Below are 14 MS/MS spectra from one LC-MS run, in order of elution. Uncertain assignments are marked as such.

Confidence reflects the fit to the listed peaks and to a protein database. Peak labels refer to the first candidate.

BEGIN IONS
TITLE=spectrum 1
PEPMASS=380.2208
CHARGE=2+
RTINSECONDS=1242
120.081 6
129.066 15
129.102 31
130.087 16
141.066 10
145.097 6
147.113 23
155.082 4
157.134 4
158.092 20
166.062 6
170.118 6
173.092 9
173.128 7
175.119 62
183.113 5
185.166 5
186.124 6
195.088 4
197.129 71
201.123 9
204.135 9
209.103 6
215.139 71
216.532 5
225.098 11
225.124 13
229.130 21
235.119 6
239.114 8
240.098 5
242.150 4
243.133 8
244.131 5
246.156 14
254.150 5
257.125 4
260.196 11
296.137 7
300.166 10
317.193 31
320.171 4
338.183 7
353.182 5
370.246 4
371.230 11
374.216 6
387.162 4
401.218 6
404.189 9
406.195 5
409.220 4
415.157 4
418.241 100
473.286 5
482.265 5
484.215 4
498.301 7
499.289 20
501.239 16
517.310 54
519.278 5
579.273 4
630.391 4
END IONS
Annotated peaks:
* 175.12 = y1 +R
* 246.16 = y2 +A
* 317.19 = y3 +A
* 418.24 = y4 +T
* 517.31 = y5 +V
* 630.39 = y6 +L
* 243.13 = b2 +EL
* 158.09 = y1-17
* 229.13 = y2-17
* 300.17 = y3-17
* 401.22 = y4-17
* 225.12 = b2-18
* 215.14 = a2
* 145.10 = internal-TA-28
* 155.08 = internal-TA-18
* 173.09 = internal-TA
* 244.13 = internal-TAA
Candidates:
- ELVTAAR, firm
Likely co-fragmented peptide: LSHALDPNDR [z=3] - b2 201.12, b3 338.18, y3 404.19, b4 409.22, y4 501.24

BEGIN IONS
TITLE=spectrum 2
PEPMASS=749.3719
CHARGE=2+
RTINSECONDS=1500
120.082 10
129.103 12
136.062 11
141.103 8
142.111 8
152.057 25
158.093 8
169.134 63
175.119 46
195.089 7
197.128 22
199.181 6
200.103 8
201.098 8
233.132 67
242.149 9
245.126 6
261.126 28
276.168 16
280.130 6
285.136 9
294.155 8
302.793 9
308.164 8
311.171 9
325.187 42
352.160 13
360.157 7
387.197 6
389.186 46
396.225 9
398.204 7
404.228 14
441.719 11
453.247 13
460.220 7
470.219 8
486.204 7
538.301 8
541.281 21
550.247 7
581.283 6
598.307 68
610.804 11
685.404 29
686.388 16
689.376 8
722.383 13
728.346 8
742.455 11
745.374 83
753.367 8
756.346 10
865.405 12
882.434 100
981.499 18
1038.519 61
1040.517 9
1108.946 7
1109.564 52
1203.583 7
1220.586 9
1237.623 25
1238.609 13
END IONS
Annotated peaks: nothing assigned
Candidates: unidentified

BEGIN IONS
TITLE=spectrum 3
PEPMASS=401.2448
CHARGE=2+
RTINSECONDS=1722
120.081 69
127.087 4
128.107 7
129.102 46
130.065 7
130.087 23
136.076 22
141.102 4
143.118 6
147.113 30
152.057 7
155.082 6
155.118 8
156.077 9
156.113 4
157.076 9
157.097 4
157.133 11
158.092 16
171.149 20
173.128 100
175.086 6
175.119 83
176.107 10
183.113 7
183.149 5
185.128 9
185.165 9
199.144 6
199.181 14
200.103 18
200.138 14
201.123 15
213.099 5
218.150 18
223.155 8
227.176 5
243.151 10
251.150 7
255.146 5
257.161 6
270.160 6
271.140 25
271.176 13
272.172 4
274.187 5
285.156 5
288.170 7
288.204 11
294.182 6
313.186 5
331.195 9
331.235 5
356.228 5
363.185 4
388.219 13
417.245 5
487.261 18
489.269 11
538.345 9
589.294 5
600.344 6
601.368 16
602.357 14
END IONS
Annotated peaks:
* 147.11 = y1 +K
* 218.15 = y2 +A
* 331.24 = y3 +L
* 602.36 = y6 +AEA
* 200.14 = b2 +KA
* 271.18 = b3 +A
* 129.10 = y1-18
* 130.09 = y1-17
* 201.12 = y2-17
* 183.11 = b2-17
Candidates:
- KAAEALAK, fair

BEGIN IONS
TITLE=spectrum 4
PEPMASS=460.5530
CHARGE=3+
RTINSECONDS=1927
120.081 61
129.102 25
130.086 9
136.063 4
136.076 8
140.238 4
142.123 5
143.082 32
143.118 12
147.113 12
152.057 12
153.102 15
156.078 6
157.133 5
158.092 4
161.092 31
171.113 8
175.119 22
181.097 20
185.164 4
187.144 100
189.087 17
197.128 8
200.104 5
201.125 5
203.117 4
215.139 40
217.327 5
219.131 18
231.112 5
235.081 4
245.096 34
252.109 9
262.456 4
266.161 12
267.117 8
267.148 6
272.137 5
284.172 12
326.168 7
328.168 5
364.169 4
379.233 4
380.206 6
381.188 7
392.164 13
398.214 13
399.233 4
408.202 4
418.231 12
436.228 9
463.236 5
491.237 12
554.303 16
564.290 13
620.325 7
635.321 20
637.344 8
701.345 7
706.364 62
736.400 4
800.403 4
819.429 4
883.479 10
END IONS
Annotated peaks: nothing assigned
Candidates: none found

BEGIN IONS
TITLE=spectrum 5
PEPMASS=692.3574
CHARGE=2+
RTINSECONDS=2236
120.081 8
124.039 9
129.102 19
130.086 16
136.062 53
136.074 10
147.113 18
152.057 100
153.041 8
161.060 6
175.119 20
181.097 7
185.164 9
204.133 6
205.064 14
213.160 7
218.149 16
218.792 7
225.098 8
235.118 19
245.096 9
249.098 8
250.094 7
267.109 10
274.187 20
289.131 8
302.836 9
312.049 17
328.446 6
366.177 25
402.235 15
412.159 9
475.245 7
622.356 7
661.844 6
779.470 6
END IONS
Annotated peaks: nothing assigned
Candidates: not identified

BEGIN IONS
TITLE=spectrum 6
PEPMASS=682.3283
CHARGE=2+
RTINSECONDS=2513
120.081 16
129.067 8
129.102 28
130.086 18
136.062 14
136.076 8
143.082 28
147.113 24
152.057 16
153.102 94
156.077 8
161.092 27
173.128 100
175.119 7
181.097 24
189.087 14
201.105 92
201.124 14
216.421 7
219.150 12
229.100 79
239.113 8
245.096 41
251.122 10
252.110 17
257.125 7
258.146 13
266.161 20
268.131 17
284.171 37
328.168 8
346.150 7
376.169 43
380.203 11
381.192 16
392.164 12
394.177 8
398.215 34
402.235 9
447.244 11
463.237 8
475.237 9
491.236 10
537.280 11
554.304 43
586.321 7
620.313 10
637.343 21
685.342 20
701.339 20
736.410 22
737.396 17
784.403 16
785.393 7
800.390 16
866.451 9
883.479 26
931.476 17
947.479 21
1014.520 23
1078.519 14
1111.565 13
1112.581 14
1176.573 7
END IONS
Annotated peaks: nothing assigned
Candidates: no reliable match

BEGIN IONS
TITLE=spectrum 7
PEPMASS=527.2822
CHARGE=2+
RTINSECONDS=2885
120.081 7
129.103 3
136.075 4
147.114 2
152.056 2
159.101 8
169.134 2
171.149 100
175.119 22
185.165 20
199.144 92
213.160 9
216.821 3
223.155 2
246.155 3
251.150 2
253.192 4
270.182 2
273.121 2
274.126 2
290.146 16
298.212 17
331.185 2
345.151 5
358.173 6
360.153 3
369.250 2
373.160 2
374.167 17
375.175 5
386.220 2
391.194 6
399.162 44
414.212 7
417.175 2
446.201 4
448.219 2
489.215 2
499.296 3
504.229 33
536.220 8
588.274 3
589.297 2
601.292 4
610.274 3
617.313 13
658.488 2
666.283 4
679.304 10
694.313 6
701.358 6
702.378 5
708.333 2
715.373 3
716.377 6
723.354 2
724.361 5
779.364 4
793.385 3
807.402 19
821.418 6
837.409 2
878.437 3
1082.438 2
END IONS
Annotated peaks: nothing assigned
Candidates: none found

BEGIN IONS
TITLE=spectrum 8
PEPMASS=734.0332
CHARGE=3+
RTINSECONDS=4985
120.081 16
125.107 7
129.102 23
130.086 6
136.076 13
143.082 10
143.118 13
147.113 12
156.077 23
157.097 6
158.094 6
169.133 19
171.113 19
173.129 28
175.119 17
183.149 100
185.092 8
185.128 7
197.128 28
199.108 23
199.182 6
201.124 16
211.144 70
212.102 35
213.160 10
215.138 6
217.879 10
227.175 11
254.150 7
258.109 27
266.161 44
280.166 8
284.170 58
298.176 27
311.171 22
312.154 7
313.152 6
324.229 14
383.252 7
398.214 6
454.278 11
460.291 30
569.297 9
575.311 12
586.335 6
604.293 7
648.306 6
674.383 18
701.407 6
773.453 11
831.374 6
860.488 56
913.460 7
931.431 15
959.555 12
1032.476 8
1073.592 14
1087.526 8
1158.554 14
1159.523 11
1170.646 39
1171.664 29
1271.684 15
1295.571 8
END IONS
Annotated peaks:
* 147.11 = y1 +K
* 284.17 = y2 +H
* 454.28 = y4 +AV
* 569.30 = y5 +D
* 1087.53 = y9
* 1158.55 = y10 +A
* 648.31 = y11^2 +H
* 201.12 = b2 +LS
* 298.18 = b3 +P
* 129.10 = y1-18
* 130.09 = y1-17
* 266.16 = y2-18
* 280.17 = b3-18
* 173.13 = a2
* 324.23 = internal-PLL
* 120.08 = F immonium
* 136.08 = Y immonium
Candidates:
- LSPLLAM(ox)YHAQNFEDAVHK, firm

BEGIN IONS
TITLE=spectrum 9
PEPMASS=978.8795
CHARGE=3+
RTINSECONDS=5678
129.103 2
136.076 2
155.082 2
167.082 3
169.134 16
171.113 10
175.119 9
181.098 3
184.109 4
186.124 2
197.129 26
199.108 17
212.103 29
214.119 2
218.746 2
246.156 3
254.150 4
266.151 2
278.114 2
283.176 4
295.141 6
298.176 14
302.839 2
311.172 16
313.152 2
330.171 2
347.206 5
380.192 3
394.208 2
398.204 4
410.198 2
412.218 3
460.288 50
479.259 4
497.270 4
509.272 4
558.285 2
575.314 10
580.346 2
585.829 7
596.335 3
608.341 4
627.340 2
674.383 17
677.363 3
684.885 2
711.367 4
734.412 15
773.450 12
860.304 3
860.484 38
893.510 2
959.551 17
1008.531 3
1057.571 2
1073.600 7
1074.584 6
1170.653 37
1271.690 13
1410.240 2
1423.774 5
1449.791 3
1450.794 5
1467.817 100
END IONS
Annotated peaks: nothing assigned
Candidates: not identified

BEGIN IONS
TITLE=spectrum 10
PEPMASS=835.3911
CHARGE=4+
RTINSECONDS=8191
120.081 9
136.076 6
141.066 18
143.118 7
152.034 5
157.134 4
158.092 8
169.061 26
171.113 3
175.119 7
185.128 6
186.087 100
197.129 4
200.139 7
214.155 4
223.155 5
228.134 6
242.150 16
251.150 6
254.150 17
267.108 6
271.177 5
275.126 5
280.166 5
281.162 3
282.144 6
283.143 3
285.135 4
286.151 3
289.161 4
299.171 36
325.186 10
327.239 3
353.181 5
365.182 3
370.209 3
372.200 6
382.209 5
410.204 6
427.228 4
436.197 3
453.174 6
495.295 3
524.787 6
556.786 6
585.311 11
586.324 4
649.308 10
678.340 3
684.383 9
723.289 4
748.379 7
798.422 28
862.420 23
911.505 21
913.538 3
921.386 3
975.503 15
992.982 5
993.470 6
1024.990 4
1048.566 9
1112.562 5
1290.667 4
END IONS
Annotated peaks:
* 175.12 = y1 +R
* 289.16 = y2 +N
* 436.20 = y3 +M(ox)
* 649.31 = y5 +NV
* 748.38 = y6 +V
* 862.42 = y7 +N
* 975.50 = y8 +L
* 1112.56 = y9 +H
* 556.79 = y9^2
* 1024.99 = y18^2
* 186.09 = b2 +AN
* 299.17 = b3 +L
* 370.21 = b4 +A
* 427.23 = b5 +G
* 372.20 = y3-64
* 585.31 = y5-64
* 684.38 = y6-64
* 798.42 = y7-64
* 911.51 = y8-64
* 1048.57 = y9-64
* 524.79 = y9-64^2
* 1290.67 = y12-64
* 992.98 = y18-64^2
* 169.06 = b2-17
* 281.16 = b3-18
* 282.14 = b3-17
* 353.18 = b4-17
* 410.20 = b5-17
* 158.09 = a2
* 271.18 = a3
* 143.12 = internal-GL-28
* 157.13 = internal-LA-28
* 171.11 = internal-GL
* 185.13 = internal-LA
* 200.14 = internal-NL-28
* 223.16 = internal-HL-28
* 228.13 = internal-NL
* 242.15 = internal-LAG
* 251.15 = internal-HL
* 267.11 = internal-HE
* 275.13 = internal-HH
* 285.14 = internal-FH
* 453.17 = internal-HEAD
* 120.08 = F immonium
* 136.08 = Y immonium
Candidates:
- ANLAGLMDGYFHHEADIEGGQHLNVNVM(ox)NR, good

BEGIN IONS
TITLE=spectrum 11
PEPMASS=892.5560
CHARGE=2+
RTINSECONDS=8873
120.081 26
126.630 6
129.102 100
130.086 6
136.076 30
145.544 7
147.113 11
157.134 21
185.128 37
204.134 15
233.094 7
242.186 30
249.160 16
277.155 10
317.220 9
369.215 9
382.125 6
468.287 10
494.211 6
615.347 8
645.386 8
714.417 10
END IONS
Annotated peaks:
* 147.11 = y1 +K
* 204.13 = y2 +G
* 317.22 = y3 +I
* 645.39 = y6 +SQI
* 185.13 = b2 +AI
* 129.10 = y1-18
* 130.09 = y1-17
* 157.13 = a2
* 369.22 = internal-PTGL
* 615.35 = internal-PTGLVF
* 120.08 = F immonium
Candidates:
- AIIKPTGLVFVSQIIGK, good

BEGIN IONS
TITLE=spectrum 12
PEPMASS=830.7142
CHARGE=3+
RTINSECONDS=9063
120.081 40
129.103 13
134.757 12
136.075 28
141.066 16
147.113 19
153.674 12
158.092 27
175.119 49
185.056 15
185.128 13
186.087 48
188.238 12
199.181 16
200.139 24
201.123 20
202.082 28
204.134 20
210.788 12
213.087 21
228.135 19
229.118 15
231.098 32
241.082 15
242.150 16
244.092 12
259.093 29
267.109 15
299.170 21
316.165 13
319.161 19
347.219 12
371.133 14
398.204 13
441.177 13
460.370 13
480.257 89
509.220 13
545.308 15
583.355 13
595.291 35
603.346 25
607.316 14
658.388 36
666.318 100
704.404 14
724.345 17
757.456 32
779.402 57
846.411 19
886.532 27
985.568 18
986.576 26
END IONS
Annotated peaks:
* 175.12 = y1 +R
* 480.26 = y4 +FSA
* 595.29 = y5 +D
* 666.32 = y6 +A
* 779.40 = y7 +L
* 259.09 = b2 +EE
* 158.09 = y1-17
* 316.17 = y3-17
* 241.08 = b2-18
* 231.10 = a2
* 120.08 = F immonium
Candidates:
- EELDDIEHSTDAENLLADFSAR, good
Likely co-fragmented peptide: LQVEHPVTEETAGIDLVIEQLR [z=3] - b2 242.15, y4 545.31, b5 607.32, y5 658.39, y6 757.46, y8 985.57

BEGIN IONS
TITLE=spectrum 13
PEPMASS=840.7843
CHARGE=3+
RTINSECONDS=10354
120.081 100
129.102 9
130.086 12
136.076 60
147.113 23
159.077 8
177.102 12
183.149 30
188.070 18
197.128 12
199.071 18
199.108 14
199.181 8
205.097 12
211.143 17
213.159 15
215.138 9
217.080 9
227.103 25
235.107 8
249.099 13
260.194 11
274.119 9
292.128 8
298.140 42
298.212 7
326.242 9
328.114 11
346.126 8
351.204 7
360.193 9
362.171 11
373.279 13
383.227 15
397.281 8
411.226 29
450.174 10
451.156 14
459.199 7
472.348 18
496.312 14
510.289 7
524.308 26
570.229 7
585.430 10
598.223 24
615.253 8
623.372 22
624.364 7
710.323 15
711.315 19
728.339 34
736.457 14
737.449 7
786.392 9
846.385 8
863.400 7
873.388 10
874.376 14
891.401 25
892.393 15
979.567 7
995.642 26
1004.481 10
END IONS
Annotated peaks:
* 147.11 = y1 +K
* 260.19 = y2 +I
* 373.28 = y3 +L
* 472.35 = y4 +V
* 585.43 = y5 +L
* 995.64 = y9
* 615.25 = b5
* 728.34 = b6 +L
* 891.40 = b7 +Y
* 1004.48 = b8 +L
* 129.10 = y1-18
* 130.09 = y1-17
* 249.10 = b2-17
* 450.17 = b4-18
* 451.16 = b4-17
* 598.22 = b5-17
* 710.32 = b6-18
* 711.32 = b6-17
* 873.39 = b7-18
* 874.38 = b7-17
* 863.40 = a7
* 159.08 = internal-TG
* 177.10 = internal-GF-28
* 197.13 = internal-LT-18
* 199.07 = internal-SE-18
* 199.11 = internal-EP-28
* 205.10 = internal-GF
* 213.16 = internal-LV
* 215.14 = internal-LT
* 217.08 = internal-SE
* 227.10 = internal-EP
* 235.11 = internal-FS
* 274.12 = internal-GFS-18
* 292.13 = internal-GFS
* 298.14 = internal-PEA
* 298.21 = internal-AIL
* 326.24 = internal-ILV
* 397.28 = internal-AILV
* 411.23 = internal-PEAI
* 524.31 = internal-PEAIL
* 623.37 = internal-PEAILV
* 120.08 = F immonium
* 136.08 = Y immonium
Candidates:
- QHSDFLYLTGFSEPEAILVLIK, good

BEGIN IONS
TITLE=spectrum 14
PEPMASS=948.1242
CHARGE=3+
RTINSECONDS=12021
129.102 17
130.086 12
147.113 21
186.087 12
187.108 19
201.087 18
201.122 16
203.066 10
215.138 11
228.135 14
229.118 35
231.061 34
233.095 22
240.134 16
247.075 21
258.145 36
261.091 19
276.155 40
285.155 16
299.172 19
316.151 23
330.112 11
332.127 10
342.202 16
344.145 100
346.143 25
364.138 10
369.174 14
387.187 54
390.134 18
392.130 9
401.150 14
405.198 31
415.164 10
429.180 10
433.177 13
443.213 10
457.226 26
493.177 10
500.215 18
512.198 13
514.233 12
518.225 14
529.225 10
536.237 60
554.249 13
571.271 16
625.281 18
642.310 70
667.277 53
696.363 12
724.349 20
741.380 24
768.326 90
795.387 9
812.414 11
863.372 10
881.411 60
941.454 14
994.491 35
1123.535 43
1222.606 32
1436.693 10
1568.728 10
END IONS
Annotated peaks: nothing assigned
Candidates: unassigned
Part of the spectrum fits: DDILNAVAEM(ox)SVMDVVELITMMEEK [z=3] - y1 147.11, b2 231.06, y2 276.16, b3 344.15, y3 405.20, b4 457.23, y4 536.24, b5 571.27, b6 642.31, y5 667.28, b7 741.38, y6 768.33, b8 812.41, y7 881.41, b9 941.45, y8 994.49, y9 1123.54, y10 1222.61, y12 1436.69

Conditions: Organisms in this study: Candida albicans and Proteus mirabilis HI4320. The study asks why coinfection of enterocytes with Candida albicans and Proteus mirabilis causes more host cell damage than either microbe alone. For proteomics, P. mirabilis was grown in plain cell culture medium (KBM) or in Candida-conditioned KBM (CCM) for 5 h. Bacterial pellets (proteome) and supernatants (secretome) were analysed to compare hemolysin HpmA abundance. The sample: strain: HI4320; medium: KBM cell culture medium; treatment: none (unconditioned medium); time: 5 h. Digestion enzyme: trypsin. Note that the instrument was Q Exactive HF.